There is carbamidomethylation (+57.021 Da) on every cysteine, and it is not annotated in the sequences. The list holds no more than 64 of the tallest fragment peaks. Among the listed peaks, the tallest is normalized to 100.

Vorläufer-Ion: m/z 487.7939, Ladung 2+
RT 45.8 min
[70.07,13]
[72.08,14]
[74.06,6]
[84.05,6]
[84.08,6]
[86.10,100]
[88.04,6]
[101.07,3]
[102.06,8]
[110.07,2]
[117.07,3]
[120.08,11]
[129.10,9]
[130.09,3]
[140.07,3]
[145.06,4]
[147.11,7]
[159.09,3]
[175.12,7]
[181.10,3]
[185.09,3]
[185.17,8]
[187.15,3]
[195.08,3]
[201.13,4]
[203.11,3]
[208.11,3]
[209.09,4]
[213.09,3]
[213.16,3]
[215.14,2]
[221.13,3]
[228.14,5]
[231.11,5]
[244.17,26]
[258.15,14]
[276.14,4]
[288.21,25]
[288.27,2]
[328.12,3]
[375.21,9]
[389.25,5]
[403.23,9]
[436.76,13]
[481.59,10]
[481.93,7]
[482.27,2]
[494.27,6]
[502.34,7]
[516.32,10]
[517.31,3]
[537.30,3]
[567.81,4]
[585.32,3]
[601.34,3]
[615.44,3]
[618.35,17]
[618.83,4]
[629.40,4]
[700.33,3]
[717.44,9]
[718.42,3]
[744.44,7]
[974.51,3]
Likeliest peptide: SGLVQFVPK (95%)
Precursor mass error: +13.9 ppm; Intensity explained: 52%; Backbone bonds with an ion: 4 of 8; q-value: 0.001; From protein: Tyrosine--tRNA ligase, cytoplasmic (YARS1, P54577); Residues: 404-412; Species: Homo sapiens
Assignments:
m/z 70.07: immonium P
m/z 72.08: immonium V
m/z 84.05: immonium Q-NH3
m/z 84.08: immonium K-NH3
m/z 86.10: immonium L/I
m/z 101.07: immonium Q
m/z 117.07: a2
m/z 120.08: immonium F
m/z 129.10: y1-H2O
m/z 130.09: y1-NH3
m/z 145.06: b2
m/z 147.11: y1
m/z 185.17: int. LV-CO
m/z 213.16: int. LV
m/z 228.14: int. VQ
m/z 244.17: y2
m/z 258.15: b3
m/z 375.21: int. VQF
m/z 601.34: y5-NH3
m/z 717.44: y6

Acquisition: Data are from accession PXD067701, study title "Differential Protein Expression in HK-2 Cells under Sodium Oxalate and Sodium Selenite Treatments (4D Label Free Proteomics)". Species sampled: Homo sapiens. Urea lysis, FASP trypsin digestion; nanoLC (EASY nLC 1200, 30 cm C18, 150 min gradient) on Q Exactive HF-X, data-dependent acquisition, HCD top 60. Conditions of this sample: strain: HK-2; material: cells. For digestion, trypsin was used. The experiment used HCD for fragmentation.